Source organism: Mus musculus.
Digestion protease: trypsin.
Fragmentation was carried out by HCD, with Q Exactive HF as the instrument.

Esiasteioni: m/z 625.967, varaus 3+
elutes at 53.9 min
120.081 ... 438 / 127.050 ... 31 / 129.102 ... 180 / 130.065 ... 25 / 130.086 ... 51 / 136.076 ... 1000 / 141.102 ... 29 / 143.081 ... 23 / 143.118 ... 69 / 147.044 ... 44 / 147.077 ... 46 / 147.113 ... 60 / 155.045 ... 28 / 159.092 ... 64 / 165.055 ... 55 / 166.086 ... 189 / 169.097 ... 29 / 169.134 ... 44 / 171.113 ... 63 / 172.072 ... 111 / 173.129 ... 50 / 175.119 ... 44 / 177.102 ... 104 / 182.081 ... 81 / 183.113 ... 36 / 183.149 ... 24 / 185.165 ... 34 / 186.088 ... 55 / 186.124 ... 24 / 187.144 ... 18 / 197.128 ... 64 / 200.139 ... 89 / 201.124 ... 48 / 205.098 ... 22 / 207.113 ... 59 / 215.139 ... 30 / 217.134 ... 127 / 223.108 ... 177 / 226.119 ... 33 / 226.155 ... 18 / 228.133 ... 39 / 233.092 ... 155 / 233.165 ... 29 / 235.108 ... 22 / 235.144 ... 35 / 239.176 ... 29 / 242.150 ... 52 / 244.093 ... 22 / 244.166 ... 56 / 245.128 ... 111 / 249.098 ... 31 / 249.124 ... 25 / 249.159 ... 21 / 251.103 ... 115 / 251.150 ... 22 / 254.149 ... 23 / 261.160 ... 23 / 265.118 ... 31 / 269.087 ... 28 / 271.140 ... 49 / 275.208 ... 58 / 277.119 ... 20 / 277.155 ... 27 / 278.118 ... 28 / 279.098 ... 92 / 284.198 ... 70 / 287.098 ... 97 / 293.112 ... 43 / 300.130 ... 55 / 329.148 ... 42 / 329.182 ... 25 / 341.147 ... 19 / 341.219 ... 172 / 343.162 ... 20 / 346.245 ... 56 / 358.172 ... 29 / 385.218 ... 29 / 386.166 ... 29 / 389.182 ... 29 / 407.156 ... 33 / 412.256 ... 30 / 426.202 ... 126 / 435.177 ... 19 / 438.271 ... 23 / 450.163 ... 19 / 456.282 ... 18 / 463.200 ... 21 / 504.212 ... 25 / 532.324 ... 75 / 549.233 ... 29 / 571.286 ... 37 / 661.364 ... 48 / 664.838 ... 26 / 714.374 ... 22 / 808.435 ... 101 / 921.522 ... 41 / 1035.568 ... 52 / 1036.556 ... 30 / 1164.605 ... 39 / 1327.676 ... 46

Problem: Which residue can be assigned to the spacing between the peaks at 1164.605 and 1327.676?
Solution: The two peaks differ by 163.071; this matches tyrosine (Y), residue mass 163.063.

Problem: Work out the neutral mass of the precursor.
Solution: (m/z − 1.00728) × 3 = 1874.879 Da.

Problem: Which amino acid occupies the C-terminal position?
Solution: Lysine (K)

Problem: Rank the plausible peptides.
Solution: YDGNVYENLFEWAKK
P(correct): 0.99

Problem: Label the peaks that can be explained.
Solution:
  120.081 imm. F
  129.102 y1-H2O
  130.086 y1-NH3
  136.076 imm. Y
  147.113 y1
  159.092 imm. W
  251.103 a2
  271.140 internal GNV
  275.208 y2
  279.098 b2
  287.098 internal DGN
  346.245 y3
  386.166 internal DGNV
  407.156 internal YEN
  450.163 b4
  463.200 internal FEW
  532.324 y4
  549.233 b5
  661.364 y5
  808.435 y6
  921.522 y7
  1035.568 y8
  1164.605 y9
  1327.676 y10

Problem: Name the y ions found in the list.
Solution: y1, y2, y3, y4, y5, y6, y7, y8, y9 and y10.

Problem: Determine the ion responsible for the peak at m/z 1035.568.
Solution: At m/z 1035.568: y8, corresponding to the last 8 residues (NLFEWAKK), charge 1+.